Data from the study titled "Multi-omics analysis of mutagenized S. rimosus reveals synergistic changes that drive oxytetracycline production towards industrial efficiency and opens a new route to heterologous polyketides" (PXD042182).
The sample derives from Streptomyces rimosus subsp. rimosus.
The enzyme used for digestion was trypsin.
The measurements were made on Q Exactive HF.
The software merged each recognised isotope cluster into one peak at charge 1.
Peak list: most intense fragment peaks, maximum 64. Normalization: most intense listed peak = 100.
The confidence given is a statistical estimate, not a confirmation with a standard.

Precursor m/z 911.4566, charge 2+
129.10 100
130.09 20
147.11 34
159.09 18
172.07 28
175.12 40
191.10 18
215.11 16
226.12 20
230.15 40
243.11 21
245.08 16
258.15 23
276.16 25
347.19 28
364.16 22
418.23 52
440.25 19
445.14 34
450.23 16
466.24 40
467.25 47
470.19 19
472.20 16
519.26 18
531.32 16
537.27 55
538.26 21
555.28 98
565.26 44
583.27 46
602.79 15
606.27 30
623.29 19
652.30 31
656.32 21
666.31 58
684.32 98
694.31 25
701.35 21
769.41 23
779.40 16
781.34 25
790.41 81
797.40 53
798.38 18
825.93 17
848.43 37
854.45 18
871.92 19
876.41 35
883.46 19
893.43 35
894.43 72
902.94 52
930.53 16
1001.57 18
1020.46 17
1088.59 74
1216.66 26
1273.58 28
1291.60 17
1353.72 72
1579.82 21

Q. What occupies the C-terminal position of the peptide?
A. K = lysine.

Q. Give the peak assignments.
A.
129.10	y1-H2O
790.41	y16++
1088.59	y12
1353.72	y14
418.23	y4
902.94	precursor-NH3++
147.11	y1
606.27	b6
347.19	y3
1273.58	b14-H2O
172.07	b2
1216.66	y13
276.16	y2
258.15	y2-H2O
364.16	int PEH
1579.82	y16
243.11	b3
130.09	y1-NH3
226.12	int GAP
1001.57	y11
854.45	y18++
1291.60	b14
1020.46	b11
825.93	y17++
930.53	y10
215.11	a3
531.32	y5
602.79	b13++

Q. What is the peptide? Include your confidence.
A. NGAPEHQSAGALASLAAEK
Chance of being right: 0.99

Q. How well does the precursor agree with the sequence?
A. The m/z calculates to 911.4581, so the error is -1.7 ppm.

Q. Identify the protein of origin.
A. tRNA threonylcarbamoyladenosine biosynthesis protein TsaB (tsaB, A0ABY3Z535), residues 169 to 187.

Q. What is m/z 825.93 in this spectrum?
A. Assignment for m/z 825.93: y17++, i.e. the last 17 residues (APEHQSAGALASLAAEK), charge 2+.

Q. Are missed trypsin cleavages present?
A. Zero missed sites.